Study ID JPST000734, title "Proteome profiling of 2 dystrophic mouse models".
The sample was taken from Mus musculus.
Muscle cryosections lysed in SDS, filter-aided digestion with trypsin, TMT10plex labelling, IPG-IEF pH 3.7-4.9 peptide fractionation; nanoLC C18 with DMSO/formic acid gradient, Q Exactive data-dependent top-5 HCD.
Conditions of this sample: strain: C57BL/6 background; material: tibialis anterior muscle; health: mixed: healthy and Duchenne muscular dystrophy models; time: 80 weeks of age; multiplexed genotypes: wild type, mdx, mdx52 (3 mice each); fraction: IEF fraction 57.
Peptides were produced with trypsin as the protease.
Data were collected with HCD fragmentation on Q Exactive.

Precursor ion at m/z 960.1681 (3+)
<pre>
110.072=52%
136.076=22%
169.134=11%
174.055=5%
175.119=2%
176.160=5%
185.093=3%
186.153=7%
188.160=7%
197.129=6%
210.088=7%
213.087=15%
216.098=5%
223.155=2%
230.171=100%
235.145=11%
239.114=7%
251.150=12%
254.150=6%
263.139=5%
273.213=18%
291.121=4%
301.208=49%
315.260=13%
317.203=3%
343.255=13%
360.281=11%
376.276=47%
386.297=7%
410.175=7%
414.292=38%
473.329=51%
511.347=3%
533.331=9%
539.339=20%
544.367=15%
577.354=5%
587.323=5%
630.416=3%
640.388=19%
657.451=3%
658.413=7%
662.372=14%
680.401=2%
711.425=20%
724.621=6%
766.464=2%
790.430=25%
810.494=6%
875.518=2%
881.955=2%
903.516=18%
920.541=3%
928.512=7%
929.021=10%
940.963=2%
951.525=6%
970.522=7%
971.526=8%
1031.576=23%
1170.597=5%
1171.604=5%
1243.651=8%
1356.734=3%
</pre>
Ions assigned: y1 +K[+229.1629] 376.276, y2 +Y 539.339, y3 +T 640.388, y4 +A 711.425, y5 +V 810.494, y6 +C[+57.0215] 970.522, y8 +AE 1170.597, b1 +[+229.1629]-I 343.255, b2 +W[+3.9949] 533.331, b3 +E 662.372, b4 +Q 790.430, b5 +I 903.516, b6 +Q 1031.576, b8 +PD 1243.651, b9 +L 1356.734, b13-NH3^2 881.955, a1 315.260, a5 875.518, immonium H 110.072, immonium Y 136.076, tag ion 230.171, y6 iso1 971.526, y8 iso1 1171.604
Rank 1: [+229.1629]-IW[+3.9949]EQIQPDLHTNAEC[+57.0215]VATYK[+229.1629] (prob. 0.90)
Modified residues: a TMT 6/10/11-plex tag on the N-terminus, oxidation to kynurenine on W2, carbamidomethylation on C15 and a TMT 6/10/11-plex tag on K20
Formula: C122[13C]8H202N30[15N]2O39S
Explained intensity: 54%
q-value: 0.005
Protein's organism: Mus musculus